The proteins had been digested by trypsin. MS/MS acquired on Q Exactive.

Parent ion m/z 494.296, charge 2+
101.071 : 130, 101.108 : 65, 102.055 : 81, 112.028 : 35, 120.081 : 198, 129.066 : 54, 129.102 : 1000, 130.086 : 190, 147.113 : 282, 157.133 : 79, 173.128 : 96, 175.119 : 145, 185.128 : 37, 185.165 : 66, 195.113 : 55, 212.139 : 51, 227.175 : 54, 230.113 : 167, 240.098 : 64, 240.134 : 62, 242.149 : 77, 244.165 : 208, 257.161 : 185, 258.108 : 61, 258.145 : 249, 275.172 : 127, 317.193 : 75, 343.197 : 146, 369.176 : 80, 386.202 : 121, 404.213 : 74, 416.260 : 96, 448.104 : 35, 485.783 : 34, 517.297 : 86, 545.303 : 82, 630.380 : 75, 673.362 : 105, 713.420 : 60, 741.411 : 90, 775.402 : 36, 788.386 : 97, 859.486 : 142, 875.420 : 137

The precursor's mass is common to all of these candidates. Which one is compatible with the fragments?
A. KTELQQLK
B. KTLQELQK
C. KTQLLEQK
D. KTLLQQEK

C; KTQLLEQK. Number of matched b and y ions: 2 for A, 5 for B, 7 for C and 3 for D.

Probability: 99%
Explained peaks: 101.071 = Q immonium; 101.108 = a1; 102.055 = E immonium; 129.102 = y1-18; 130.086 = y1-17; 147.113 = y1; 212.139 = b2-18; 257.161 = y2-18; 258.145 = y2-17; 275.172 = y2; 343.197 = int TQL; 386.202 = y3-18; 404.213 = y3; 485.783 = precursor-17^2+; 517.297 = y4; 630.380 = y5; 713.420 = b6; 741.411 = y6-17; 859.486 = y7